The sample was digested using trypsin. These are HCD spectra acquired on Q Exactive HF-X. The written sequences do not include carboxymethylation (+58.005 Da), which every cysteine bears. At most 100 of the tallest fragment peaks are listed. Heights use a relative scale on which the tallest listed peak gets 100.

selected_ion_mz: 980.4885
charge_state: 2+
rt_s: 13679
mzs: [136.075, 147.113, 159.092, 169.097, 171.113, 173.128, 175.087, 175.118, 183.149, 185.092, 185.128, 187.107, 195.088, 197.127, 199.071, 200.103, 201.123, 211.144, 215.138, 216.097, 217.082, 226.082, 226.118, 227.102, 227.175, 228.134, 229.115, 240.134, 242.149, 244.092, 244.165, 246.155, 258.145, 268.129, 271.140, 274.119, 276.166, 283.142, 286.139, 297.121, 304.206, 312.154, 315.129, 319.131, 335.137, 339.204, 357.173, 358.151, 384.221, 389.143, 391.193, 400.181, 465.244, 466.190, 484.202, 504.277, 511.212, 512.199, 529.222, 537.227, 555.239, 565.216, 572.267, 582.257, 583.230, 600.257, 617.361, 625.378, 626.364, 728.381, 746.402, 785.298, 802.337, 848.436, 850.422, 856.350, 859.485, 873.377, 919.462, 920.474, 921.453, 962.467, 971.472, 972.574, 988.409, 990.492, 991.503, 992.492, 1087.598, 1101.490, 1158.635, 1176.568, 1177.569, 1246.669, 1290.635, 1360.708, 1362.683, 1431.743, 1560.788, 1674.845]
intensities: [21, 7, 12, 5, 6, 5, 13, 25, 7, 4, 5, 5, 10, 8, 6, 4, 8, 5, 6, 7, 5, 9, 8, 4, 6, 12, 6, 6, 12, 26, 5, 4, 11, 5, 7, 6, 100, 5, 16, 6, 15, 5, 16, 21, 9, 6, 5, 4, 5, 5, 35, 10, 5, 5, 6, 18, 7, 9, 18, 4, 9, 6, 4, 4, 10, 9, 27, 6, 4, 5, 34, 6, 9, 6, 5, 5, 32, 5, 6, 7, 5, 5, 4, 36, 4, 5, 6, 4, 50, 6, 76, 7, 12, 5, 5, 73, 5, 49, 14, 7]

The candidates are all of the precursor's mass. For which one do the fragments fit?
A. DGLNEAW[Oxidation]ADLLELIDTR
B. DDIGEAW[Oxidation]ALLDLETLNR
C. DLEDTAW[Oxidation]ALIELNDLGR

The answer is A. Matched fragment ions of the b and y series: 21 for A, 1 for B and 2 for C.

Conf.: fairly high
Assignments: {"imm. W": 159.092, "int GL": 171.113, "y1+": 175.118, "int DT-H2O": 199.071, "int NE-CO": 216.097, "int DT": 217.082, "int NE-H2O": 226.082, "int LL": 227.175, "int LN": 228.134, "int NE": 244.092, "a3+": 258.145, "b3-H2O+": 268.129, "int AW[Oxidation]": 274.119, "y2+": 276.166, "b3+": 286.139, "int NEA-H2O": 297.121, "int NEA": 315.129, "int LNE": 357.173, "int W[Oxidation]AD": 389.143, "y3+": 391.193, "b4+": 400.181, "y4+": 504.277, "b5-H2O+": 511.212, "b5-NH3+": 512.199, "b5+": 529.222, "a6+": 572.267, "b6-H2O+": 582.257, "b6-NH3+": 583.230, "b6+": 600.257, "y5+": 617.361, "y6+": 746.402, "b7+": 802.337, "b8-NH3+": 856.350, "y7+": 859.485, "b8+": 873.377, "precursor-H2O++": 971.472, "y8+": 972.574, "y9+": 1087.598, "b10+": 1101.490, "y10+": 1158.635, "y11+": 1360.708, "y12+": 1431.743, "y13+": 1560.788, "y14+": 1674.845}